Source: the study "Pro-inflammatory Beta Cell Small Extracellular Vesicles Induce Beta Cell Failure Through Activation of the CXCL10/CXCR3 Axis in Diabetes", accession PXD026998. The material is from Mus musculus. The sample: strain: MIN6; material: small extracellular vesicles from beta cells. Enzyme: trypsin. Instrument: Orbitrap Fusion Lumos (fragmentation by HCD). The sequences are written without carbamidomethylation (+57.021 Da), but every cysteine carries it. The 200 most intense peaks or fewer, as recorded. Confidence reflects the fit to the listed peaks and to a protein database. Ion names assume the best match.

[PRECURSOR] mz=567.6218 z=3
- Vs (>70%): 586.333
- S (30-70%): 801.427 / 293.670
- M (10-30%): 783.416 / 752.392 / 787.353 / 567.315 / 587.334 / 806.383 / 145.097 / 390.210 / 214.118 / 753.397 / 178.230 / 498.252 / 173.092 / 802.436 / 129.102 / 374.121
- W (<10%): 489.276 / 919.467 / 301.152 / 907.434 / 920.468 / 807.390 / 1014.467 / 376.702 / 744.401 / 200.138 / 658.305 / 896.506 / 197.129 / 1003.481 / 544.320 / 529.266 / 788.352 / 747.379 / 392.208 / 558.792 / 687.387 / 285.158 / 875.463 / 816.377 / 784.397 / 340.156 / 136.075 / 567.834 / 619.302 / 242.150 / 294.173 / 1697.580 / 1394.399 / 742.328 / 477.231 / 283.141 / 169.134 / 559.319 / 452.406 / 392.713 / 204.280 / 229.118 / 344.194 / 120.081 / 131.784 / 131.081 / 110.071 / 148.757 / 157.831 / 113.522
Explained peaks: 390.210 is y3 +QSR | 489.276 is y4 +V | 586.333 is y5 +P | 293.670 is y5^2 | 687.387 is y6 +T | 344.194 is y6^2 | 744.401 is y7 +G | 801.427 is y8 +G | 173.092 is b2 +TA | 301.152 is b3 +Q | 529.266 is b5 +LD | 658.305 is b6 +E | 787.353 is b7 +E | 1014.467 is b10 +LGG | 285.158 is y5-NH3^2 | 783.416 is y8-H2O | 784.397 is y8-NH3 | 392.208 is y8-H2O^2 | 896.506 is y9-H2O | 283.141 is b3-H2O | 145.097 is a2 | 169.134 is PV-CO internal | 197.129 is PV internal | 229.118 is LD internal | 242.150 is QL internal | 374.121 is DEE internal | 294.173 is y5^2 iso1 | 392.713 is y8-H2O^2 iso1 | 587.334 is y5 iso1 | 788.352 is b7 iso1 | 802.436 is y8 iso1
ID: TAQLDEELGGTPVQSR [99%]
Mods: none
Calculated monoisotopic mass: 1699.8377 Da
Cleavages seen: 11 of 15
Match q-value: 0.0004
Source protein: Gelsolin (Gsn, P13020)
Position in protein: 508-523
Specificity: one end was not made by the enzyme
Stretches of unproven order: T1-A2, L4-D5, Q14-R16